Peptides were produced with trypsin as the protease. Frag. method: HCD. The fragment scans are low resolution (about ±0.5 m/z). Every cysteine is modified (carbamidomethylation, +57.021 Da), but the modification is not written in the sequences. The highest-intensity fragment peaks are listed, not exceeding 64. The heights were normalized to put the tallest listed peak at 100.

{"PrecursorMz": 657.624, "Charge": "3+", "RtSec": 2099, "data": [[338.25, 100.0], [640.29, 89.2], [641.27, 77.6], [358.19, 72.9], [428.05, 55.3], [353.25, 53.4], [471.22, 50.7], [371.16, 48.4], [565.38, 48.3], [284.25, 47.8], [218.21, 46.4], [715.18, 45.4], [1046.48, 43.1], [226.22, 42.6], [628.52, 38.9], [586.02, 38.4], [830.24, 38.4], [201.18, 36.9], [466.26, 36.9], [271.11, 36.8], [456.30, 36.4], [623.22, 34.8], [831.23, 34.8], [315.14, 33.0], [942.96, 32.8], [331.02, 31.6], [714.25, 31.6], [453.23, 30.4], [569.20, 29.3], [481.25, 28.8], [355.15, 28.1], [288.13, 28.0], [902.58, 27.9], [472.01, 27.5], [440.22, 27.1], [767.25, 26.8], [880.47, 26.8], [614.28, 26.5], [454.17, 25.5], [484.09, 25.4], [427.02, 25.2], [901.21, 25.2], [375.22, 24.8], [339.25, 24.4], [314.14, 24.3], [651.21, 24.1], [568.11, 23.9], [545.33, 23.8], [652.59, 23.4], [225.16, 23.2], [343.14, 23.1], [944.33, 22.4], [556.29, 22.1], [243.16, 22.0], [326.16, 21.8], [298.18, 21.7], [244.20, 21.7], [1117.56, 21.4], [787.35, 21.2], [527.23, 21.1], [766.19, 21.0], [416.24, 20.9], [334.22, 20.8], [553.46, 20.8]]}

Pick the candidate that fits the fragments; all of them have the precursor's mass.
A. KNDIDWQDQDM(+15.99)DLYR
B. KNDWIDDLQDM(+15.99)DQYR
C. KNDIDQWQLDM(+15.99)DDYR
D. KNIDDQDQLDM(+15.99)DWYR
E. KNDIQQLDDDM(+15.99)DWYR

C, peptide KNDIDQWQLDM(+15.99)DDYR. Series b and y, matched ions: 6 for A, 5 for B, 14 for C, 6 for D and 6 for E.

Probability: 0.99
What each peak is: 338.25 -> y(2), 471.22 -> b(4), 715.18 -> y(5), 830.24 -> y(6), 714.25 -> b(6), 453.23 -> y(3), 569.20 -> b(5)-NH3, 568.11 -> y(4), 225.16 -> b(2)-H2O, 243.16 -> b(2), 527.23 -> y(8)-H2O 2+